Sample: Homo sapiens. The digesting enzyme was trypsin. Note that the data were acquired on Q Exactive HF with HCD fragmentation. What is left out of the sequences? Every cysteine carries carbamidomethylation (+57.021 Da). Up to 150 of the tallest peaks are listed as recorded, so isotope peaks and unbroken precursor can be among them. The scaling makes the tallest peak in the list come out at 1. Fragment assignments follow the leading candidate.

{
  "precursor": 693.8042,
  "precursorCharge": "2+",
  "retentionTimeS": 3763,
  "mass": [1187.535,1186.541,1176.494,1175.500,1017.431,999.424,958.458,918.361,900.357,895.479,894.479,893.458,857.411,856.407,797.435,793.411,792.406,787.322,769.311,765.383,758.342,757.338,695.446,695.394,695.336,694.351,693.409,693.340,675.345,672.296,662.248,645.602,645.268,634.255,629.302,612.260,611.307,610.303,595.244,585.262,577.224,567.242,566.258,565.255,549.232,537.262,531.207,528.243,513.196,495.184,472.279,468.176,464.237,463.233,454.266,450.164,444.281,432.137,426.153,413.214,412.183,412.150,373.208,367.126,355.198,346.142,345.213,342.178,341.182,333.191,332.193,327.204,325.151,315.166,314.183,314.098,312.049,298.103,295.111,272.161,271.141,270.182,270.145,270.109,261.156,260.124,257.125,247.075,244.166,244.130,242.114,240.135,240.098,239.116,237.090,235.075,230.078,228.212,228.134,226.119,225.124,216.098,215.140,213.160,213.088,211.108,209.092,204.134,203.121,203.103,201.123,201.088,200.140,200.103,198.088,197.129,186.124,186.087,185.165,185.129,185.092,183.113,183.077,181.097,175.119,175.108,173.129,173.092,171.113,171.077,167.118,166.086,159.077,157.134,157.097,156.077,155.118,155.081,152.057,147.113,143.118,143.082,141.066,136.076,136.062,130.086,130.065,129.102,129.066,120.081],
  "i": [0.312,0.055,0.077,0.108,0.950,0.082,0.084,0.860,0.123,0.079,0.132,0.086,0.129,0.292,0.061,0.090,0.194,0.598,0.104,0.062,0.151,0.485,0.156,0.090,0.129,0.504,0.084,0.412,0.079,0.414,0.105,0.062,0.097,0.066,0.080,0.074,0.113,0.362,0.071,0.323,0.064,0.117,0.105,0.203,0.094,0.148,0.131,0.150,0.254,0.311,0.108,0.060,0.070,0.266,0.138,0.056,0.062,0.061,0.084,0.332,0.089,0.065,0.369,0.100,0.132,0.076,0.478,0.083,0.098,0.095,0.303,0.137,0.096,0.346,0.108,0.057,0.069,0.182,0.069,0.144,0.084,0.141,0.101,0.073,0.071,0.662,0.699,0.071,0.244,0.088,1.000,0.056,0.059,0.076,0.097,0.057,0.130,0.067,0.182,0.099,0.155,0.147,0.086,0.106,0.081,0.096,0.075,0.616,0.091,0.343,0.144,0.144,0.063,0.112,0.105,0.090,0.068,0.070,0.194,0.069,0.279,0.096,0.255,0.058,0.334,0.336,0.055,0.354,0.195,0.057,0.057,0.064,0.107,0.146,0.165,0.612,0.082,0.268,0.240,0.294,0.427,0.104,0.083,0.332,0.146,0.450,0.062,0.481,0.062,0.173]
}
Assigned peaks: y1 at 147.113; y2 at 204.134; y3 at 332.193; y4 at 463.233; y5 at 610.303; y6 at 757.338; y7 at 856.407; b2 at 201.088; b5 at 531.207; y1-H2O at 129.102; y1-NH3 at 130.086; y2-H2O at 186.124; y3-H2O at 314.183; y3-NH3 at 315.166; y6-CH4SO at 693.340; y7-CH4SO at 792.406; y8-CH4SO at 893.458; b2-H2O at 183.077; b3-H2O at 298.103; b4-H2O at 412.150; b5-H2O at 513.196; b6-H2O at 612.260; b11-CH4SO at 1176.494; a2 at 173.092; internal M[+15.9949]FM at 426.153; immonium F at 120.081; y4 13C at 464.237; y5 13C at 611.307; y6 13C at 758.342; y7-CH4SO 13C at 793.411; y7 13C at 857.411
Best match: EADNTVM[+15.9949]FMQGK
ID confidence: 0.99
Also possible: none in contention
PTMs: oxidation on M7
Theoretical neutral mass: 1385.5955 Da
Cleavages seen: 8 of 11
Protein match: Inhibitor of nuclear factor kappa-B kinase subunit alpha (CHUK, O15111)
Residues: 634-645
Order taken from the database: E1-A2, D3-T5